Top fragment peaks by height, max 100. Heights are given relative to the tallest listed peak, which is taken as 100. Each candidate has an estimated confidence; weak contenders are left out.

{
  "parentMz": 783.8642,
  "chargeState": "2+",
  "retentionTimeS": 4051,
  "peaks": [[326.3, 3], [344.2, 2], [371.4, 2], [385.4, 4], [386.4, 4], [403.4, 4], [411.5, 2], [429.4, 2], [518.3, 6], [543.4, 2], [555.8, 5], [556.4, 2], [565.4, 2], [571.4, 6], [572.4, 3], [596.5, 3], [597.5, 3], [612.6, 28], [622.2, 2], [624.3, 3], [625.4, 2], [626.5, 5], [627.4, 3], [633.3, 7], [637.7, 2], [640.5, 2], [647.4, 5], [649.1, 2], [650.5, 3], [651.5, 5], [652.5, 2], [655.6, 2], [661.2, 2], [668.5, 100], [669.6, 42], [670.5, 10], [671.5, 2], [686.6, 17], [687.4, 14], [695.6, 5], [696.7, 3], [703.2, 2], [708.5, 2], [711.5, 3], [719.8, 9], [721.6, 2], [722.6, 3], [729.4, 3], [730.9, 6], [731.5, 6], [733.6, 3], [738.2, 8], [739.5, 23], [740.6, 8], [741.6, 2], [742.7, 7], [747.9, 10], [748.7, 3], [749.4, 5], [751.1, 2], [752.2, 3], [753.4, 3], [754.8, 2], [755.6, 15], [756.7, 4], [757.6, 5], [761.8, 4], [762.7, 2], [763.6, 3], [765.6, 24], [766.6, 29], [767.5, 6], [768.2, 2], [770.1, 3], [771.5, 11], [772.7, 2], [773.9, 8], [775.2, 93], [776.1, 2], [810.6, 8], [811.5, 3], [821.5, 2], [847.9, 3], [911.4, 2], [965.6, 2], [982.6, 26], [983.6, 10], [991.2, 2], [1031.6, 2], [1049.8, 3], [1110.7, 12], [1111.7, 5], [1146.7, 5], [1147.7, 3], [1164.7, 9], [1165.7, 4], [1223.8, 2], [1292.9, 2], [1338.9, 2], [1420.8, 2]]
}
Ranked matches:
1. EVDLKD[+57.0215]YEDQQK, probability 0.90
Elemental formula: C66H103N17O27 | Calculated monoisotopic mass: 1565.7209 Da | Precursor error: -4.5 ppm | From protein: Fibrinogen alpha chain (FGA, P02671) | Residues the ladder does not order: Q10-K12
Interpreted peaks: 775.2 (p-18^2+); 612.6 (y9^2+); 982.6 (y7); 739.5 (b6-18); 1110.7 (y8); 983.6 (y7 iso1); 1164.7 (b9); 719.8 (y11^2+); 810.6 (y6); 518.3 (y4); 757.6 (b6); 647.4 (y5); 1111.7 (y8 iso1); 1146.7 (b9-18); 385.4 (y3-18); 1165.7 (b9 iso1); 403.4 (y3); 811.5 (y6 iso1); 1049.8 (b8); 326.3 (b3-18); 344.2 (b3); 1338.9 (y10); 1031.6 (b8-18); 429.4 (a4)

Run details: The sample was taken from Homo sapiens. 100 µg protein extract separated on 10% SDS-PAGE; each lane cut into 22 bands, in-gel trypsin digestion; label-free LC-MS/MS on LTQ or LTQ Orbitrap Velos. Conditions of this sample: material: carotid atherosclerotic plaque tissue; clinical group: carotid atherosclerosis; method: SDS-PAGE in-gel tryptic digest, label-free LC-MS/MS; fraction: gel band 1. Proteins were proteolysed with trypsin. Fragmentation method: CID. Expect fragment mass errors of up to 0.5 m/z.